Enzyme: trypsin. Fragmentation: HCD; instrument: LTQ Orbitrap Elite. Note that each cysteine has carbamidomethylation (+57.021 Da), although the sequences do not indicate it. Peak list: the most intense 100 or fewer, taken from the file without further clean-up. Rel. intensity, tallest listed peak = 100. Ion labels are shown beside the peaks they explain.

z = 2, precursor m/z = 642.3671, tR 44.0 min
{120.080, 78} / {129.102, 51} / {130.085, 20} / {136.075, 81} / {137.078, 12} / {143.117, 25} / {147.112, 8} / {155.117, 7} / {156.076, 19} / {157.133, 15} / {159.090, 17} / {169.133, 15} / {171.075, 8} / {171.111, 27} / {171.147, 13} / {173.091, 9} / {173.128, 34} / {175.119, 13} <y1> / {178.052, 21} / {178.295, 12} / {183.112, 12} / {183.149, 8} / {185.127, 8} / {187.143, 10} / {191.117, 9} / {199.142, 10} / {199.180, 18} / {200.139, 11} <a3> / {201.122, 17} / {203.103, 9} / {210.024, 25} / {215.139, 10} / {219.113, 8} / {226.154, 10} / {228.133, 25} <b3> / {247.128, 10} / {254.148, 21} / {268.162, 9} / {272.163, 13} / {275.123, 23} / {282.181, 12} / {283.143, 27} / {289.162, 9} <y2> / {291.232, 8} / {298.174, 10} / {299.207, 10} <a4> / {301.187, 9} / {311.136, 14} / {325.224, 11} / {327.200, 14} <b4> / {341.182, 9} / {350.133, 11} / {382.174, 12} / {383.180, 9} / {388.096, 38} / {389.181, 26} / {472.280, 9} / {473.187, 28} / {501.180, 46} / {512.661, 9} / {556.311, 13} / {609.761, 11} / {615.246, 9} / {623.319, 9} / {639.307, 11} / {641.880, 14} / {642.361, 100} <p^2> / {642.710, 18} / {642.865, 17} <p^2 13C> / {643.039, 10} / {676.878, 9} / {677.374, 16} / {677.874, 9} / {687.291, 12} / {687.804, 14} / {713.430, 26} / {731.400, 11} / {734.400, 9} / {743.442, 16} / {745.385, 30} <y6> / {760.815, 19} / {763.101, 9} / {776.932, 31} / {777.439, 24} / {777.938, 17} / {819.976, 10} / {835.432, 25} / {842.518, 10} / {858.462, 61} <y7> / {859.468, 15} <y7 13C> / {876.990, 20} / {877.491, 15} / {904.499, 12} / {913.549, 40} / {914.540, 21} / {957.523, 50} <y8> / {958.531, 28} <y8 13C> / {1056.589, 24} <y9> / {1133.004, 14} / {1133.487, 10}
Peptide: AGVVVIDELVNR (fairly confident, 90%)
Modifications: none
Calculated monoisotopic mass: 1282.7245 Da
Precursor mass error: -3.8 ppm
Measured neutral mass: 1282.720 Da
Order taken from the database: A1-V3, D7-V10